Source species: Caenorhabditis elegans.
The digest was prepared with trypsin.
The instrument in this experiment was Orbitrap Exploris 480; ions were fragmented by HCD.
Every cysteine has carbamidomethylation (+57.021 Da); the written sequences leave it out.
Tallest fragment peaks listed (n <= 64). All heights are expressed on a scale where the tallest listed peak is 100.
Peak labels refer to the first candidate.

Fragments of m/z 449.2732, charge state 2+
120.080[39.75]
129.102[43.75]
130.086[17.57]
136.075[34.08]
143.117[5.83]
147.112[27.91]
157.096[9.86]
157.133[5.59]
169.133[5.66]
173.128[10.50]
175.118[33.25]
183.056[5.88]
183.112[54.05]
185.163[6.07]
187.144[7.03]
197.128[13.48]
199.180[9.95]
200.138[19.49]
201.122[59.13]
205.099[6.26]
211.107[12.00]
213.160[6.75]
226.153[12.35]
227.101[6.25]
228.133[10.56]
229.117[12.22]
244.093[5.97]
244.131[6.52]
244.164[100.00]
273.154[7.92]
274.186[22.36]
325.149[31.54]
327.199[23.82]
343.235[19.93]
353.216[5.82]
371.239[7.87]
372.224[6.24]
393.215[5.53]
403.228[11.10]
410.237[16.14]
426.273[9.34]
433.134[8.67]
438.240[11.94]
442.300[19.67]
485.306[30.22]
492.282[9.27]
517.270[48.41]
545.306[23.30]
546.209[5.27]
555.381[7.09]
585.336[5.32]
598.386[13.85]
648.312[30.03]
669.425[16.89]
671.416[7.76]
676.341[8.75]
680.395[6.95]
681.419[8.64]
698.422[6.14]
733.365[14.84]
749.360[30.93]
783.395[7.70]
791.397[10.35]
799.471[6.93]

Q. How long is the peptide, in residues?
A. 8 amino acid residues.

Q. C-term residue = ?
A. K (lysine).

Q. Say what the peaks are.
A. y1 +K (147.112), y2 +P (244.164), y3 +V (343.235), y4 +V (442.300), y5 +I (555.381), y6 +N (669.425), b2 +EV (229.117), y1-H2O (129.102), y1-NH3 (130.086), y2-H2O (226.153), b2-H2O (211.107), b3-H2O (325.149), a2 (201.122), int. VNI (327.199)

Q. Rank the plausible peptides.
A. EVNIVVPK (secure, 99%)

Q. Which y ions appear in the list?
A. y1, y2, y3, y4, y5 and y6.

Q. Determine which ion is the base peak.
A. m/z 244.164 = y2; the last 2 residues (PK), charge 1+.

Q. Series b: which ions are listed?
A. b2.